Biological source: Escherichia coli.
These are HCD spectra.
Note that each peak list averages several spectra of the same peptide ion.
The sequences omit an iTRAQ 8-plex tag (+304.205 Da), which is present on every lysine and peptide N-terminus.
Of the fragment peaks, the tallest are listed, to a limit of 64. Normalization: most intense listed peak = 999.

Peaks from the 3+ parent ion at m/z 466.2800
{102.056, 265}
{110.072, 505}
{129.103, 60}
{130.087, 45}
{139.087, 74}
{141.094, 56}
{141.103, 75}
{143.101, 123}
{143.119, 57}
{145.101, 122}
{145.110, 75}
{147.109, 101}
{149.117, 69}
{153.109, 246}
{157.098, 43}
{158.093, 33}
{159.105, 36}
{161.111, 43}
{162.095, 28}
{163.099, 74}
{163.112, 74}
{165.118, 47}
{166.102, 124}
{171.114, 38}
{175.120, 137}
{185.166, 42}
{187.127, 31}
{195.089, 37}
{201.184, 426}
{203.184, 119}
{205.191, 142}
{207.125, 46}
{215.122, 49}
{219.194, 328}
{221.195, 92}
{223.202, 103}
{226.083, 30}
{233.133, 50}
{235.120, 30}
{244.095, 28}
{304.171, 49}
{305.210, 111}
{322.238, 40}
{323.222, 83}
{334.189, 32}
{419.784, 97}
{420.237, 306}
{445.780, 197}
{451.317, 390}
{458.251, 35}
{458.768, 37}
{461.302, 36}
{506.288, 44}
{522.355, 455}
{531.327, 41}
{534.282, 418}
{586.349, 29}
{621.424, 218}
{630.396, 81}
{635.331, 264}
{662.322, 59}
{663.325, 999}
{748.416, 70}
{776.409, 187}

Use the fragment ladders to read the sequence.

Given a precursor m/z of 466.2800 and a charge of 3+, the neutral mass equals 1395.818 Da.

y series, read from the C-terminus, starting from water plus a proton (19.018):
y1 451.317: +432.299 = K(+304.21)
y2 522.355: +71.038 = A
y3 621.424: +99.069 = V
From the final y ion to the whole peptide (MH+): 775.40 = an open gap

b ladder, starting at 1.007 for a proton, read from the N-terminus:
b1 420.237: +419.230 = D with the terminal +304.21
b2 534.282: +114.045 = N
b3 663.325: +129.043 = E
b4 776.409: +113.084 = L/I
From the last b ion to the whole peptide (MH+, less water): 602.41 = an open gap

The sequence assigned to this spectrum is DNEIVAK, and its computed mass is 1395.818 Da. The steps do not tell L from I, so the letters chosen there are not shown by the ladders.

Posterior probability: 99%
Matched peaks: 102.06 is imm E, 305.21 is cleaved tag, 420.24 is b1, 451.32 is y1, 506.29 is a2, 522.36 is y2, 534.28 is b2, 621.42 is y3, 635.33 is a3, 663.33 is b3, 748.42 is a4, 776.41 is b4